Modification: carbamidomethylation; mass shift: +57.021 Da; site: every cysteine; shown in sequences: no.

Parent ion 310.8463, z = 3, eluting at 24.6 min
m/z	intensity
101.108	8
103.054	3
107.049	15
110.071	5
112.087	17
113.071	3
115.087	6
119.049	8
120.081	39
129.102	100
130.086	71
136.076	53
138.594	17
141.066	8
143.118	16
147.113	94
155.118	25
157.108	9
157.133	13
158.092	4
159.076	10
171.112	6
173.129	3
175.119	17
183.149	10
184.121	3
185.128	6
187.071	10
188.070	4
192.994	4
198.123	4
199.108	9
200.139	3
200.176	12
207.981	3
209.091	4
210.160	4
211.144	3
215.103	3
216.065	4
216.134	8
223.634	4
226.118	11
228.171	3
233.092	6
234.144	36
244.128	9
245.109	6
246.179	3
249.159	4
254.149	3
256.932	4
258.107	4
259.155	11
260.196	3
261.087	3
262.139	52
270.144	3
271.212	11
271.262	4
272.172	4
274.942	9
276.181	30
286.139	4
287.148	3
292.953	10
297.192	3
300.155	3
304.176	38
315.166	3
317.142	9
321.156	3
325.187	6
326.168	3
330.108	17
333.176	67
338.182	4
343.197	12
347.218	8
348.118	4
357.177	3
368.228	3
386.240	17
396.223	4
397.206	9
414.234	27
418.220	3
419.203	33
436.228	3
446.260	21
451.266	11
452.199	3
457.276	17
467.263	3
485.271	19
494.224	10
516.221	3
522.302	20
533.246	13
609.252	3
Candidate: KVDAALADK 99%
PTMs: none | Molecular formula: C40H71N11O14 | Monoisotopic mass: 929.5182 Da | Precursor error: -1.2 ppm | Matched intensity: 47% | Backbone bonds with an ion: 7 of 8 | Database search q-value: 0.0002 | Protein: Uncharacterized protein (D9Q98_009537, A0A9D4YSM2) | Neutral mass: 929.517 Da | Stretches of unproven order: K1-V2
Ion assignments:
  129.102 y1-H2O
  147.113 y1
  130.086 y1-NH3
  333.176 y3
  262.139 y2
  414.234 b4
  446.260 y4
  485.271 b5
  457.276 a5
  386.240 a4
  200.176 a2
  343.197 b3
  259.155 y5 2+
  244.128 y2-H2O
  199.108 b4-NH3 2+
  397.206 b4-NH3
  101.108 a1
  325.187 b3-H2O
  396.223 b4-H2O
  210.160 b2-H2O
  223.634 y4 2+
  286.139 int(VDA)
  258.107 int(DAA)
  315.166 y3-H2O
  300.155 int(LAD)
  326.168 b3-NH3
  211.144 b2-NH3
  467.263 b5-H2O
  357.177 int(VDAA)
  228.171 b2

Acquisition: This sample is of Chlorella vulgaris origin. Recorded for this sample: material: whole cells; treatment: spark discharge; extract: pellet; time: directly processed. The proteins underwent trypsin digestion. The mass spectrometer used was Q Exactive, with HCD as the fragmentation method.